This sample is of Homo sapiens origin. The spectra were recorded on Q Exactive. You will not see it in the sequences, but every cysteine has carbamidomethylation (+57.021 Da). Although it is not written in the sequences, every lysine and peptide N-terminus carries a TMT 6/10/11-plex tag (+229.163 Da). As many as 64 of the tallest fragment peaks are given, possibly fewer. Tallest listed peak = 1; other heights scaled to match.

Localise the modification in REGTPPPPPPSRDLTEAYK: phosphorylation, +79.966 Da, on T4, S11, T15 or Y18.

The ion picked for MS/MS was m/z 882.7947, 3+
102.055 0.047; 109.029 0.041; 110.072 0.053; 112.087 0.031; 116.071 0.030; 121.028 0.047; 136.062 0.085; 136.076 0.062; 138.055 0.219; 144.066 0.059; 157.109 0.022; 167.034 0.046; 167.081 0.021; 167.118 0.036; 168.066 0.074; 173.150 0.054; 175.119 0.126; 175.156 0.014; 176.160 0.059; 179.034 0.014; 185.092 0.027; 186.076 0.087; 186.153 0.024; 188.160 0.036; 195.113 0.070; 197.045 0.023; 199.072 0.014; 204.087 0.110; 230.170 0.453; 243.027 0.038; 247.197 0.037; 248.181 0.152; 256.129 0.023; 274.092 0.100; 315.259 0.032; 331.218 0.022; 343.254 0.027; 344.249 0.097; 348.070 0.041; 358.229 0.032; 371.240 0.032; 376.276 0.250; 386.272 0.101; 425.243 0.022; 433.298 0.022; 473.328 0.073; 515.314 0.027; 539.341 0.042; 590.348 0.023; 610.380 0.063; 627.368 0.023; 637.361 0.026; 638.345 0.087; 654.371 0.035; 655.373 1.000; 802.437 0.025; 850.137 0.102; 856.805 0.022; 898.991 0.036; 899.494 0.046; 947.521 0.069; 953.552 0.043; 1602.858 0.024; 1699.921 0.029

The modification sits at T4, so the peptide is REGT(+79.97)PPPPPPSRDLTEAYK. Ion evidence (y14^2+ at 898.991, y12 at 1602.858 and y13 at 1699.921) fits T4, not S11. y14^2+ at 898.991, y6 at 953.552 and y13 at 1699.921 can be matched with the modification on T4, but not with it on T15. With the modification on T4 there is a fit to y2 at 539.341, y3 at 610.380 and y6 at 953.552; with it on Y18 there is not.

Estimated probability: 0.99
Fragment ions: immonium E 102.055, immonium R-NH3 112.087, immonium Y 136.076, intact tag 230.170, y1 376.276, b1 386.272, b6-H3PO4^2+ 425.243, b2 515.314, y2 539.341, y3 610.380, b4-H3PO4 655.373, precursor-H3PO4^3+ 850.137, y14^2+ 898.991, y14^2+ isotope 899.494, y15^2+ 947.521, y6 953.552, y12 1602.858, y13 1699.921